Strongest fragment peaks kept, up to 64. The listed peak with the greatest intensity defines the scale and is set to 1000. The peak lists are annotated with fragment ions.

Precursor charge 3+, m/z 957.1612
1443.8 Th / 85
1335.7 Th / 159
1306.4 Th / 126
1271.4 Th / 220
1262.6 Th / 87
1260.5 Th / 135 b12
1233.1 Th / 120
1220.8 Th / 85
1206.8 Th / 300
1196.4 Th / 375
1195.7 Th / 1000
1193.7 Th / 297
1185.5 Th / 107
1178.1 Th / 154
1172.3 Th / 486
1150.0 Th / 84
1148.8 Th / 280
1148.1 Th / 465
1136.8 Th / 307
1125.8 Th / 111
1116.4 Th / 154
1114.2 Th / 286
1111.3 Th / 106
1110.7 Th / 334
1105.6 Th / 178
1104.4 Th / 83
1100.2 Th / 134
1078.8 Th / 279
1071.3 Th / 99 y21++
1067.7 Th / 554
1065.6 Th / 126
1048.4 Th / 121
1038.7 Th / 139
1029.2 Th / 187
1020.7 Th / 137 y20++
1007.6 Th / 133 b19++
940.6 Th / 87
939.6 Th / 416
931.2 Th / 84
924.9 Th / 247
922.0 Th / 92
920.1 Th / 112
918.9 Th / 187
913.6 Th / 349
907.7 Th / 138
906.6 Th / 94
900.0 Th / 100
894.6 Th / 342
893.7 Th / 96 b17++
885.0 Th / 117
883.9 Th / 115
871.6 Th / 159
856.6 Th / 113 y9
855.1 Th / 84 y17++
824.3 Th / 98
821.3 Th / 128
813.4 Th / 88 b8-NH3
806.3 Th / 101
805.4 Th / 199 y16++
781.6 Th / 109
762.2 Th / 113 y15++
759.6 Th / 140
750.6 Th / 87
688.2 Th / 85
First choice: FLIGIGQTEMAVSPVNQDIVSMGANAAK(+8)
Chance of being right: 50%
Could also be: other (50%)

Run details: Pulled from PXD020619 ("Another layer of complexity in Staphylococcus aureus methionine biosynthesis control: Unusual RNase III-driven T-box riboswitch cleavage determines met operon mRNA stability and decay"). The sample is from Staphylococcus aureus subsp. aureus str. Newman. Glass-bead lysis, TCEP reduction, iodoacetamide alkylation, tryptic in-solution digest, C18 ZipTip desalting; nanoLC (20 cm C18, 180 min acetonitrile gradient) on Orbitrap Elite/Velos Pro, full scan at 60,000 resolution, top-20 CID MS/MS in ion trap. Enzyme: trypsin. Fragmentation used: CID. Fragment masses are of low resolution, good to about 0.5 m/z.